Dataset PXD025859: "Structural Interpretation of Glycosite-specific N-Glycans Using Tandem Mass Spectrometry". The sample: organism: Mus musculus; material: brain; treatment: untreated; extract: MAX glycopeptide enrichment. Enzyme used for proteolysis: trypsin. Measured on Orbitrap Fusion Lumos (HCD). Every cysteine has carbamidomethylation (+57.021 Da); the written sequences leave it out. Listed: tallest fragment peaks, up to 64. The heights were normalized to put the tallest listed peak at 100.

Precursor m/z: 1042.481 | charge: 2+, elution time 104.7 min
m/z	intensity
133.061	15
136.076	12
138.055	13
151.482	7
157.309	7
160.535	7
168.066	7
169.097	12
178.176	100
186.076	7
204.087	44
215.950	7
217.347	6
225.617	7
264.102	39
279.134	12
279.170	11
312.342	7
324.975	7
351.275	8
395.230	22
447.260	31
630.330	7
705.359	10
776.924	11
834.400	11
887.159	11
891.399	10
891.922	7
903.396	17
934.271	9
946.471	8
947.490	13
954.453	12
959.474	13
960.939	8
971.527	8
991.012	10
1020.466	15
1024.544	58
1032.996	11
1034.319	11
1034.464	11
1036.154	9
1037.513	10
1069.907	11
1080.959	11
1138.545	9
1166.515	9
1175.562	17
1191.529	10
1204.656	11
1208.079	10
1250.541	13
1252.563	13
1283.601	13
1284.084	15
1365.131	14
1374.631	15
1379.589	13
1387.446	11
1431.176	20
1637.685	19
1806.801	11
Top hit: TTTSEELEDMLESGNPAIF
Estimated confidence: 90%
Mods: none | Chemical formula: C88H138N20O36S | Calculated mass: 2082.9303 Da | Matched intensity: 14% | Bond coverage: 6 of 18 | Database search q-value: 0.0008 | Residues the ladder does not order: T1-E8, D9-M10, S13-N15, P16-A17, I18-F19
Peaks accounted for: 279.170 y2, 447.260 y4, 705.359 y7, 834.400 y8, 891.399 b8, 947.490 y9, 1250.541 b11, 1379.589 b12, 1637.685 b15